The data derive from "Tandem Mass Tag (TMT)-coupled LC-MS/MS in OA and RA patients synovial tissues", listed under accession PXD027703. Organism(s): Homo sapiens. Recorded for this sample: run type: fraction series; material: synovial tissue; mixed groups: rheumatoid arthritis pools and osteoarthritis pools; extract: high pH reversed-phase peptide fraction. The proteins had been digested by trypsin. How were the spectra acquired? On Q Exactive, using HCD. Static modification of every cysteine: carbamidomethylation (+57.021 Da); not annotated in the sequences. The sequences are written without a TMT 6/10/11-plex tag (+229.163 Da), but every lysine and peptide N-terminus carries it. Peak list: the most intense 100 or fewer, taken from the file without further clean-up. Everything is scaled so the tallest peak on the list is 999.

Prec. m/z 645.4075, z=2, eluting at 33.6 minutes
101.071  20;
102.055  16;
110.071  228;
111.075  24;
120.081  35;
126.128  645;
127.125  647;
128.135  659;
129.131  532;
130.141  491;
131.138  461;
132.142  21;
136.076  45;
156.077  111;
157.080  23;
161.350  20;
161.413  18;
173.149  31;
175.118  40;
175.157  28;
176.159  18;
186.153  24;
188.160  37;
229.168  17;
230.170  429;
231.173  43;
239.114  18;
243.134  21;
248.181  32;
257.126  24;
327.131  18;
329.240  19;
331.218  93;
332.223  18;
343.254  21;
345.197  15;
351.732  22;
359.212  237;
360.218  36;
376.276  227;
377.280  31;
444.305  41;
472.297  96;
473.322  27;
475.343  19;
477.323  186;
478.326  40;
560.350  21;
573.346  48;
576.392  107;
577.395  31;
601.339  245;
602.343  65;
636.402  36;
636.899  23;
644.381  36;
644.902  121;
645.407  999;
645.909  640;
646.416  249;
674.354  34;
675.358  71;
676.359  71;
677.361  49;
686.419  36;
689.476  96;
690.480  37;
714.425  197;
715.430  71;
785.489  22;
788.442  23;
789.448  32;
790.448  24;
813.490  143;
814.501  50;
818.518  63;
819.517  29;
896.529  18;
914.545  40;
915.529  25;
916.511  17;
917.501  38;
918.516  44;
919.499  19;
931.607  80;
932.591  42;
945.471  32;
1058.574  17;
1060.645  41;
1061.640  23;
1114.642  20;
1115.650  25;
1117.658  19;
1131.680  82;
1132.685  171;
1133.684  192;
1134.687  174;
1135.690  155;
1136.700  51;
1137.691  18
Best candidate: ELELVTK (0.99)
Mods: only the fixed ones | Formula: C53[13C]8H106N10[15N]2O17 | Calculated mass: 1288.8008 Da | Matched intensity: 75% | Bonds covered: 6 of 6 | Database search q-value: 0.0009 | Source protein: Beta-hexosaminidase subunit alpha (HEXA, P06865) | Residues: 403-409 | Protein's organism: Homo sapiens | Measured neutral mass: 1288.800 Da
Matched peaks: y1 = 376.276 | y2 = 477.323 | y3 = 576.392 | y4 = 689.476 | y5 = 818.518 | y6 = 931.607 | b1 = 359.212 | b2 = 472.297 | b3 = 601.339 | b4 = 714.425 | b5 = 813.490 | b6 = 914.545 | b6-H2O = 896.529 | a1 = 331.218 | a2 = 444.305 | a3 = 573.346 | prec-H2O^2 = 636.402 | prec^2 = 645.407 | int. LE = 243.134 | immonium E = 102.055 | intact tag = 230.170 | reporter = 126.128 | reporter = 127.125 | reporter = 128.135 | reporter = 129.131 | reporter = 130.141 | reporter = 131.138 | reporter+i = 132.142 | intact tag+i = 231.173 | a1+i = 332.223 | b1+i = 360.218 | y1+i = 377.280 | y2+i = 478.326 | y3+i = 577.395 | b3+i = 602.343 | prec-H2O^2+i = 636.899 | prec^2+i = 645.909 | prec^2+2i = 646.416 | y4+i = 690.480 | b4+i = 715.430 | b5+i = 814.501 | y5+i = 819.517